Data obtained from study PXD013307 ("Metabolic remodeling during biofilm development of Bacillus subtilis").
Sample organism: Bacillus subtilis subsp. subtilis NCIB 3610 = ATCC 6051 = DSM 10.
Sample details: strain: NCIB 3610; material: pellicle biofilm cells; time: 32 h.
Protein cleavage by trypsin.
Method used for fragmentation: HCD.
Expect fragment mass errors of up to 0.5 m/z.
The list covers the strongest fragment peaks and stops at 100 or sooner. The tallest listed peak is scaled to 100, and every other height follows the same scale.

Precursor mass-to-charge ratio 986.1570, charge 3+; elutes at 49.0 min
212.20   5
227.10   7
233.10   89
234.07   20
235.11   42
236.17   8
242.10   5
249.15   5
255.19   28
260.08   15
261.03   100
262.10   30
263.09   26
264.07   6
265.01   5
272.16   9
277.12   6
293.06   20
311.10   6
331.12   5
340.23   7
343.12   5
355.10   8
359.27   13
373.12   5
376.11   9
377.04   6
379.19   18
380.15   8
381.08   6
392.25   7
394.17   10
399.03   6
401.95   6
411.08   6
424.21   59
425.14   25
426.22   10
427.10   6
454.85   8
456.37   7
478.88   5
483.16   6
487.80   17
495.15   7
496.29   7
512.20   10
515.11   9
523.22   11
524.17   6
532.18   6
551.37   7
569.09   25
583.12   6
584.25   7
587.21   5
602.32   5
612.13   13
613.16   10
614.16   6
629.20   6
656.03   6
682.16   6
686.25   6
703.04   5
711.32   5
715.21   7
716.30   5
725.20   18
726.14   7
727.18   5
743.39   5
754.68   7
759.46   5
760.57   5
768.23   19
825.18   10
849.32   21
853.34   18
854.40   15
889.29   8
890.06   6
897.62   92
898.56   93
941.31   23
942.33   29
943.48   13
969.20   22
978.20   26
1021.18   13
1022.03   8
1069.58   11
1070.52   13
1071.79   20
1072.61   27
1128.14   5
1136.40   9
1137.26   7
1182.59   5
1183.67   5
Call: FIYVYETSC[+57.0215]PPC[+57.0215]QEIKPELNEVIK [very strong, 99%]
Formula: C134H206N30O41S2
Source protein: SPbeta prophage-derived disulfide bond formation protein A (bdbA, P68569)
Residues: 50-73
Taxon: Bacillus subtilis
Observed mass: 2955.449 Da
Stretches of unproven order: F1-I2, S8-C9, P11-E14, P17-E18, N20-E21, I23-K24
Peak labels:
mz,ion
233.10,a2+
242.10,y2-H2O+
260.08,y2+
261.03,b2+
359.27,y3+
424.21,b3+
523.22,b4+
584.25,y5-H2O+
602.32,y5+
686.25,b5+
715.21,y6+
849.32,y14++
897.62,y15++
941.31,y8+
1021.18,y17++
1069.58,y9+
1071.79,y18++
1136.40,y19++
1182.59,y10+